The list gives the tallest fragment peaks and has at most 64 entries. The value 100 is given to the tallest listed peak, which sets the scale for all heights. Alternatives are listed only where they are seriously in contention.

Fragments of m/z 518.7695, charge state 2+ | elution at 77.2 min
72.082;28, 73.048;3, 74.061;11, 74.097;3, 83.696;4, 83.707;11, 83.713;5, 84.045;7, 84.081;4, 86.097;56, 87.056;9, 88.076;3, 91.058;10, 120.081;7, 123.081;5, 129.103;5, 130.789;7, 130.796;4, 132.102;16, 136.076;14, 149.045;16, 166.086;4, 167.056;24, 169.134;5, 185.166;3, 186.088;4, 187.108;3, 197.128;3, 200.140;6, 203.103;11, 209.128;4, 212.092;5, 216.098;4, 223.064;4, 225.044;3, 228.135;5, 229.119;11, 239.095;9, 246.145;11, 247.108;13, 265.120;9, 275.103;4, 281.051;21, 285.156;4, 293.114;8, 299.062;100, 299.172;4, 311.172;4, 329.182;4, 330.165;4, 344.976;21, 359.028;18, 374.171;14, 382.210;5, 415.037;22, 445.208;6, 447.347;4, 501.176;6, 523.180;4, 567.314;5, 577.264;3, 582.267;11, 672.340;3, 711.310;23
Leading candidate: EYVANLTNL (confidence 99%)
PTMs: none | Elemental formula: C46H73N11O16 | Theoretical neutral mass: 1035.5237 Da | Mass error: +0.7 ppm | Share of listed intensity explained: 35% | Backbone bonds with an ion: 4 of 8 | From protein: SWI/SNF-related matrix-associated actin-dependent regulator of chromatin subfamily A member 2 (SMARCA2, P51531) | Taxon: Homo sapiens | Order not fixed by the main ion series: E1-Y2, V3-N5, L6-T7
Peak identities: L/I immonium 86.097, V immonium 72.082, y1 132.102, Y immonium 136.076, b3-H2O 374.171, y2-NH3 229.119, T immonium 74.061, y2 246.145, N immonium 87.056, a2 265.120, b2 293.114, E-H2O immonium 84.045, b4-H2O 445.208, y2-H2O 228.135, VAN internal 285.156, y3-NH3 330.165, y3-H2O 329.182, ANL internal 299.172, b2-H2O 275.103, b5 577.264, b6-H2O 672.340

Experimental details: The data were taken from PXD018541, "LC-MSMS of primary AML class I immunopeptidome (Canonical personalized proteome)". The sample analysed here came from Homo sapiens. Sample details: material: leukemic blasts; clinical group: acute myeloid leukemia; extract: MHC class I peptides. Keep in mind that nobody digested this sample with a protease before measuring it. Spectra from Q Exactive HF.